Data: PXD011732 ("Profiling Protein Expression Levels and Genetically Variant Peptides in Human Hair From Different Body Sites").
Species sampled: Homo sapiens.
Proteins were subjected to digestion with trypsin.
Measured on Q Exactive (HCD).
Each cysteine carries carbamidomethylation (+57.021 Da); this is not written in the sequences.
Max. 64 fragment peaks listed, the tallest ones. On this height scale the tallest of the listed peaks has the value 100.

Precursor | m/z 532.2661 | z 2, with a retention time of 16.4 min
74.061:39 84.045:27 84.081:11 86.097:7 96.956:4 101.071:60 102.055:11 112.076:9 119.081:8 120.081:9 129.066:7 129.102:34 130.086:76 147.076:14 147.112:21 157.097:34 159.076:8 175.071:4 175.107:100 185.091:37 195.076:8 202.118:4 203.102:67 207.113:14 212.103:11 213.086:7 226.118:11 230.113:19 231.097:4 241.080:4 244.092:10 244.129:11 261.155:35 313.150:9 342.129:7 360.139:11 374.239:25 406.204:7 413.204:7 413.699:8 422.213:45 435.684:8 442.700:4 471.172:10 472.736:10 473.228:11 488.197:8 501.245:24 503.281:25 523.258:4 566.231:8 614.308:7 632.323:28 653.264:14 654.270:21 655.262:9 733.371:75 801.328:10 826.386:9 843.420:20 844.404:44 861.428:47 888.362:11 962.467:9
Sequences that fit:
1. TTQTEELNK (0.99)
Modifications: none
Molecular formula: C43H74N12O19
Explained intensity: 77%
Neutral mass: 1062.518 Da
Cleavage: one end was not made by the enzyme
Annotated peaks: 175.11 a2, 130.09 y1-NH3, 733.37 y6, 203.10 b2, 101.07 Q immonium, 861.43 y7, 422.21 y7-H2O²⁺, 844.40 y7-NH3, 74.06 a1, 185.09 b2-H2O, 261.16 y2, 129.10 y1-H2O, 632.32 y5, 84.05 E-H2O immonium, 503.28 y4, 374.24 y3, 147.11 y1, 843.42 y7-H2O, 230.11 internal TQ, 473.23 y8-NH3²⁺, 102.06 E immonium, 84.08 K-NH3 immonium, 360.14 internal TEE, 244.13 y2-NH3, 212.10 internal TQ-H2O, 472.74 y8-H2O²⁺, 313.15 b3-H2O, 962.47 y8, 488.20 internal QTEE, 614.31 y5-H2O, 213.09 internal TE-H2O, 342.13 internal TEE-H2O, 86.10 L/I immonium, 523.26 parent-H2O²⁺, 202.12 internal TQ-CO, 231.10 internal TE